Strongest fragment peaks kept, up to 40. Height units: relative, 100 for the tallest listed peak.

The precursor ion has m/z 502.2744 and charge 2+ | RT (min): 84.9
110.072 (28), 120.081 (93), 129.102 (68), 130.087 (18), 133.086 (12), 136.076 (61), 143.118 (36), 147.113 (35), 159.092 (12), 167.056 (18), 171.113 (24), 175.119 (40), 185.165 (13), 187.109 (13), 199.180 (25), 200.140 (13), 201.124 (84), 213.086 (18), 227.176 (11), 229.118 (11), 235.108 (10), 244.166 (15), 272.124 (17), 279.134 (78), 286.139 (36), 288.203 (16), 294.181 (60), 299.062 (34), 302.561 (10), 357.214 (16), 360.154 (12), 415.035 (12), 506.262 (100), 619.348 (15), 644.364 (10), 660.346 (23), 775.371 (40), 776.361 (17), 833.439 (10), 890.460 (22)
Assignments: 147.11 is y1, 294.18 is y2, 506.26 is y4, 619.35 is y5, 833.44 is y7, 890.46 is y8, 171.11 is b2, 286.14 is b3, 129.10 is y1-H2O, 130.09 is y1-NH3, 143.12 is a2, 272.12 is internal-GDV, 360.15 is internal-PDF, 120.08 is imm(F)
Best candidate: LGDVIPDFK [almost certain, 99%]
Modifications: none; Molecular formula: C47H74N10O14; Calculated mass: 1002.5386 Da; Precursor mass error: -4.3 ppm; Matched intensity: 46%; From protein: 1-Cys peroxiredoxin (GEV33_013510, A0A8J6H714); Location: 5-13; Order taken from the database: P6-D7

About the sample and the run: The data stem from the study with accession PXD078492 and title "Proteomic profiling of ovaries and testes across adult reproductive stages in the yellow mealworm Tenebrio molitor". Sample source (organism): Tenebrio molitor. Experimental condition: material: ovary; time: 1 days post-eclosion. Peptides were produced with trypsin as the protease. Precursors were fragmented using HCD; instrument: Q Exactive HF.